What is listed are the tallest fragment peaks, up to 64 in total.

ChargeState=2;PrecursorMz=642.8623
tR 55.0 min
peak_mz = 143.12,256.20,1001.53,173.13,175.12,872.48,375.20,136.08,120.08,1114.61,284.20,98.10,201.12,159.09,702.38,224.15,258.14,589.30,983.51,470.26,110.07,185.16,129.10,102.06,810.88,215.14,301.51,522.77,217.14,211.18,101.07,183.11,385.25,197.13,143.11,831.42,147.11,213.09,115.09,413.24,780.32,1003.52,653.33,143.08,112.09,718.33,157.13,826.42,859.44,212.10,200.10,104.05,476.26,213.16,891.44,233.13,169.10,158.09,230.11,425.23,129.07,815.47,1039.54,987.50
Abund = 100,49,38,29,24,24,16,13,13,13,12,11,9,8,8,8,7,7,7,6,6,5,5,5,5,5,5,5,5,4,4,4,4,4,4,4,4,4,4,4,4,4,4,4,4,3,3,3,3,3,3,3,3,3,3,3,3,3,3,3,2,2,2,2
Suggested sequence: [+57.0215]-ILEGLLVDAER (probable)
Molecular formula: C56H97N15O19
Theoretical neutral mass: 1283.7085 Da
Share of listed intensity explained: 58%
Bonds covered: 8 of 10
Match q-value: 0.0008
Taxon: Streptomyces peucetius
Assigned peaks: 102.06 = immonium E | 112.09 = immonium R-NH3 | 143.12 = a1+ | 158.09 = y1-NH3+ | 175.12 = y1+ | 185.16 = int LV-CO | 213.16 = int LV | 256.20 = a2+ | 284.20 = b2+ | 375.20 = y3+ | 413.24 = b3+ | 470.26 = b4+ | 589.30 = y5+ | 702.38 = y6+ | 815.47 = y7+ | 872.48 = y8+ | 983.51 = y9-H2O+ | 1001.53 = y9+ | 1114.61 = y10+

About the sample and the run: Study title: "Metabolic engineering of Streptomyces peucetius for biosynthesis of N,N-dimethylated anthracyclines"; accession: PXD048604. The sample is from Streptomyces peucetius subsp. caesius. The protease here was trypsin. Acquisition: HCD on Q Exactive HF.